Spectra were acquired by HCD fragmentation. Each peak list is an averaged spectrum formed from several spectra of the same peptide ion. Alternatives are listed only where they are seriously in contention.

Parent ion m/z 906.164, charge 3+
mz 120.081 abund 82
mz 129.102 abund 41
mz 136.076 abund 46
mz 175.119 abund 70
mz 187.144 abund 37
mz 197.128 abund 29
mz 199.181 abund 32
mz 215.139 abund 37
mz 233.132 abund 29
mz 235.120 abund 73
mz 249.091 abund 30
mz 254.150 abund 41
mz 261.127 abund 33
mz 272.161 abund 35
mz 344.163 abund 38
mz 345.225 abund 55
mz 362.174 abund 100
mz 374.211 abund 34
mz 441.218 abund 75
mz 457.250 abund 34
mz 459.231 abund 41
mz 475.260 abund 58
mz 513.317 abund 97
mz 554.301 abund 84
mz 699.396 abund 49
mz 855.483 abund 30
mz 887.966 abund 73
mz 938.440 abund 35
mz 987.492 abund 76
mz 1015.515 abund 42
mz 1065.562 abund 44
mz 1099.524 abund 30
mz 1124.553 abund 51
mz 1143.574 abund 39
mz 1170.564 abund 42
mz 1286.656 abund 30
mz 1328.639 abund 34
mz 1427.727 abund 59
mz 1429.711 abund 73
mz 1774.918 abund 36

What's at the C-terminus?
Arginine, i.e. R.

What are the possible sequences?
- LTM(ox)LLLQLPHIGQVQC(cam)GVWPAAVR (confidence 0.99)

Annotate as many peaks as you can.
175.119 (y1) | 345.225 (y3) | 513.317 (y5) | 699.396 (y6) | 855.483 (y8) | 1015.515 (y9) | 1143.574 (y10) | 1427.727 (y13) | 1774.918 (y16) | 887.966 (y16 2+) | 215.139 (b2) | 362.174 (b3) | 475.260 (b4) | 197.128 (b2-H2O) | 344.163 (b3-H2O) | 457.250 (b4-H2O) | 187.144 (a2) | 233.132 (M(ox)L-CO internal) | 235.120 (PH internal) | 249.091 (TM(ox) internal) | 261.127 (M(ox)L internal) | 374.211 (M(ox)LL internal)